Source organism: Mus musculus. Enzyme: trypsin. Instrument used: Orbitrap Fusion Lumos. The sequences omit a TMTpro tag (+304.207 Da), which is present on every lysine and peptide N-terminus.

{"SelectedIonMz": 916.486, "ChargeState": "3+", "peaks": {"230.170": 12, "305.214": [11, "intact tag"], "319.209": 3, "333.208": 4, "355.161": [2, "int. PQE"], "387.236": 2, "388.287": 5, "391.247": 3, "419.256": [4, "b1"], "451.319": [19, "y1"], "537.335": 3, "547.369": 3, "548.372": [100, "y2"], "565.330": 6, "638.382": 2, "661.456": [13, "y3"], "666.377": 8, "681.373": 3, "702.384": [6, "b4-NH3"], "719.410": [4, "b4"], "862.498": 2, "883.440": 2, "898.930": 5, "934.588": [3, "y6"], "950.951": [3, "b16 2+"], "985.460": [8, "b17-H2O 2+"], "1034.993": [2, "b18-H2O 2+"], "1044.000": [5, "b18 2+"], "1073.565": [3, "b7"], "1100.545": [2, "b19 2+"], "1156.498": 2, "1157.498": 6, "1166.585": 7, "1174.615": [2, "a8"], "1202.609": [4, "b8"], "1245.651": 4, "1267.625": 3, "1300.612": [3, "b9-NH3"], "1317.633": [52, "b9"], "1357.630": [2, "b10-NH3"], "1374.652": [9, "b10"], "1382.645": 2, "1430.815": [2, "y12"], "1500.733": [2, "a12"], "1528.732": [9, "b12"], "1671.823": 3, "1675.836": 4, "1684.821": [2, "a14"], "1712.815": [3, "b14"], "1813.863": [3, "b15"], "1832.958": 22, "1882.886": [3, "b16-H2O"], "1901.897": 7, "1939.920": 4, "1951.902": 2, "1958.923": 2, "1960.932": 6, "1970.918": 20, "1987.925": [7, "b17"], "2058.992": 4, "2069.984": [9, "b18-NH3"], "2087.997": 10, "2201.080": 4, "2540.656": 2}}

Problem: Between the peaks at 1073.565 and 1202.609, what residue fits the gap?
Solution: Difference 129.044, in line with glutamate (E) (residue mass 129.043).

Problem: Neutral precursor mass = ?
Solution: Taking the proton mass 1.00728 off the m/z and then multiplying by 3 gives 2746.436 Da.

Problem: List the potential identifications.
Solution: NSGRPQEEDGPGPSTSSVIPK 99%

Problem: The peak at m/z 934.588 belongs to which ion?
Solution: mz=934.588; ion=y6; description=the last 6 residues (SSVIPK), charge 1+

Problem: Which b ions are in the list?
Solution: b1, b4, b7, b8, b9, b10, b12, b14, b15, b16, b17, b18 and b19.

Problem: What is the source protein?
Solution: Selenoprotein S (Selenos, Q9BCZ4), residues 131 to 151.

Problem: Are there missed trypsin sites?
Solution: Missed cleavages: none.